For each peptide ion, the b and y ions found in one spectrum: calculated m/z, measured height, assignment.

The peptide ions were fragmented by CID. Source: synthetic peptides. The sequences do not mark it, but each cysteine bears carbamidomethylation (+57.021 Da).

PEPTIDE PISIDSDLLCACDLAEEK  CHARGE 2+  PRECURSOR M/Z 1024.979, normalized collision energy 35
298.176 0.02 b3
405.198 0.04 y3
411.260 0.02 b4
476.235 0.09 y4
526.287 0.13 b5
589.319 0.12 y5
613.319 0.11 b6
661.310 0.02 y11++
704.346 0.10 y6
718.823 0.01 y12++
728.346 0.14 b7
762.339 0.01 y13++
819.853 0.03 y14++
841.430 0.13 b8
864.377 0.21 y7
876.395 0.03 y15++
919.911 0.08 y16++
935.414 0.34 y8
954.514 0.15 b9
976.453 0.05 y17++
1095.445 1.00 y9
1114.545 0.06 b10
1185.582 0.05 b11
1208.529 0.52 y10
1321.613 0.23 y11
1345.613 0.04 b12
1436.640 0.11 y12
1460.640 0.12 b13
1523.672 0.25 y13
1573.724 0.06 b14
1638.699 0.24 y14
1644.761 0.06 b15
1751.783 0.04 y15
1773.803 0.04 b16
1838.815 0.10 y16
1902.846 0.03 b17

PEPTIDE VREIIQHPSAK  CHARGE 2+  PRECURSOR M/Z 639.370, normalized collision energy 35
218.150 0.03 y2
256.177 0.05 b2
305.182 0.05 y3
385.219 0.04 b3
402.235 0.45 y4
438.756 0.12 b7++
487.283 0.03 b8++
498.303 0.05 b4
511.785 0.04 y9++
530.799 0.24 b9++
539.294 0.06 y5
566.317 0.21 b10++
589.836 0.01 y10++
611.388 0.12 b5
667.352 0.03 y6
739.446 0.29 b6
780.436 0.04 y7
876.505 1.00 b7
893.520 0.03 y8
1022.563 0.06 y9
1131.627 0.02 b10

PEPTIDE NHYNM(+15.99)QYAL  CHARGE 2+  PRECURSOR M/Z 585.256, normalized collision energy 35
203.139 0.05 y2
366.202 0.03 y3
484.190 0.30 b7++
494.261 0.02 y4
519.709 1.00 b8++
529.215 0.02 b4
676.251 0.02 b5
804.309 0.06 b6
967.373 0.17 b7
1038.410 0.07 b8

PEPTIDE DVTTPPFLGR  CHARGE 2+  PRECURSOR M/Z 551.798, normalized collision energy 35
175.119 0.01 y1
215.103 0.08 b2
232.140 0.02 y2
316.150 0.07 b3
343.703 0.17 y6++
345.224 0.01 y3
394.227 0.02 y7++
417.198 0.23 b4
444.751 0.19 y8++
494.285 0.01 y9++
514.251 0.01 b5
589.346 0.03 y5
686.398 1.00 y6
758.372 0.01 b7
787.446 0.15 y7
871.456 0.02 b8
888.494 0.29 y8

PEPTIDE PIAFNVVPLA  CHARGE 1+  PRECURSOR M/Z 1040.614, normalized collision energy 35
429.250 0.03 b4
498.329 0.03 y5
543.293 0.05 b5
642.361 0.28 b6
741.429 1.00 b7
838.482 0.03 b8
951.566 0.20 b9

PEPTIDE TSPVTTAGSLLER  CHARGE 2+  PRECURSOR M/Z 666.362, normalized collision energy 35
304.162 0.02 y2
385.208 0.02 b4
417.246 0.03 y3
486.256 0.02 b5
530.330 0.02 y4
572.322 1.00 y11++
587.304 0.02 b6
617.362 0.04 y5
658.341 0.05 b7
674.383 0.17 y6
715.362 0.01 b8
745.420 0.08 y7
846.468 0.06 y8
915.478 0.01 b10
947.516 0.09 y9
1028.562 0.02 b11
1143.637 0.03 y11
1157.605 0.02 b12

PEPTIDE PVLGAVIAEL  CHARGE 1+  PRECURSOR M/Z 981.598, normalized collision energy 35
310.213 0.02 b3
367.234 0.03 b4
438.271 0.14 b5
537.340 0.46 b6
650.424 0.52 b7
672.393 0.01 y7
721.461 0.53 b8
785.477 0.09 y8
850.503 1.00 b9

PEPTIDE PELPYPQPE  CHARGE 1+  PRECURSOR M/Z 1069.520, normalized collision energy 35
340.187 0.08 b3
437.239 0.02 b4
470.225 0.60 y4
600.303 0.40 b5
633.288 0.06 y5
697.356 0.03 b6
730.341 1.00 y6
825.414 0.89 b7
843.425 0.31 y7
922.467 0.08 b8

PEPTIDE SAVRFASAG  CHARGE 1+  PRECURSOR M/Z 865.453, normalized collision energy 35
258.145 0.04 b3
305.146 0.03 y4
414.246 0.76 b4
452.214 0.06 y5
561.314 0.20 b5
608.315 0.19 y6
632.352 0.21 b6
707.383 0.22 y7
719.383 0.24 b7
778.421 0.08 y8
790.421 1.00 b8

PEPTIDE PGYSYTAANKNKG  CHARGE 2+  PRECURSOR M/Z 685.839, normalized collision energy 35
204.134 0.02 y2
318.177 0.16 y3
351.698 0.01 y7++
405.177 0.07 b4
446.272 0.06 y4
527.270 0.04 y10++
560.315 0.14 y5
568.240 0.11 b5
584.275 0.04 b11++
608.801 0.28 y11++
631.352 0.29 y6
637.312 0.22 y12++
648.323 1.00 b12++
669.288 0.27 b6
702.389 0.15 y7
740.325 0.05 b7
803.437 0.29 y8
811.362 0.09 b8
925.405 0.06 b9
966.500 0.12 y9
1053.532 0.34 y10
1167.543 0.07 b11
1216.596 0.04 y11
1273.617 0.02 y12

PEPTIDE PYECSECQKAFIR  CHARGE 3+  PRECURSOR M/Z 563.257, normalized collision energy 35
175.119 0.02 y1
261.123 0.10 b2
288.203 0.02 y2
317.705 0.01 y5++
390.166 0.05 b3
435.271 0.07 y3
461.750 0.13 y7++
506.309 0.15 y4
526.271 0.03 y8++
550.197 0.04 b4
569.787 0.01 y9++
627.250 0.02 b10++
634.404 0.06 y5
637.229 0.01 b5
649.803 0.21 y10++
714.324 1.00 y11++
757.326 0.02 b12++
762.462 0.03 y6
766.271 0.03 b6
795.856 0.59 y12++
922.493 0.04 y7
926.302 0.01 b7
1054.360 0.01 b8

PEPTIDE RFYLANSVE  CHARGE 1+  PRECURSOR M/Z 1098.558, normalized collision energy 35
467.240 0.05 b3
580.324 0.07 b4
632.325 0.02 y6
651.361 0.11 b5
765.404 0.25 b6
795.388 0.04 y7
852.436 0.48 b7
942.457 0.02 y8
951.505 1.00 b8

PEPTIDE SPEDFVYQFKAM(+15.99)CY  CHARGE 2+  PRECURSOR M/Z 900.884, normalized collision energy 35
314.135 0.02 b3
342.112 0.19 y2
429.162 0.10 b4
489.147 0.09 y3
560.184 0.08 y4
576.230 0.12 b5
675.298 0.33 b6
688.279 0.43 y5
730.332 0.03 b12++
808.842 0.02 y12++
810.347 0.13 b13++
835.348 0.49 y6
838.362 0.19 b7
857.368 0.05 y13++
963.406 0.30 y7
966.420 0.20 b8
1113.489 0.28 b9
1126.470 1.00 y8
1225.538 0.29 y9
1241.584 0.13 b10
1312.621 0.14 b11
1372.606 0.14 y10
1459.656 0.27 b12
1487.633 0.07 y11
1616.676 0.02 y12

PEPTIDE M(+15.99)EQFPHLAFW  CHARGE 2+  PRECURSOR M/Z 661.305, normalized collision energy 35
205.097 0.23 y1
277.085 0.17 b2
352.166 0.67 y2
405.144 0.44 b3
423.203 0.06 y3
450.208 0.05 b7++
459.237 0.04 y7++
485.726 0.34 b8++
523.266 0.05 y8++
536.287 0.12 y4
552.212 0.50 b4
559.260 0.84 b9++
587.788 0.03 y9++
649.265 0.03 b5
673.346 0.10 y5
770.398 0.89 y6
786.324 0.08 b6
899.408 0.26 b7
917.467 0.62 y7
970.445 1.00 b8
1045.525 0.29 y8
1117.514 0.74 b9
1174.568 0.02 y9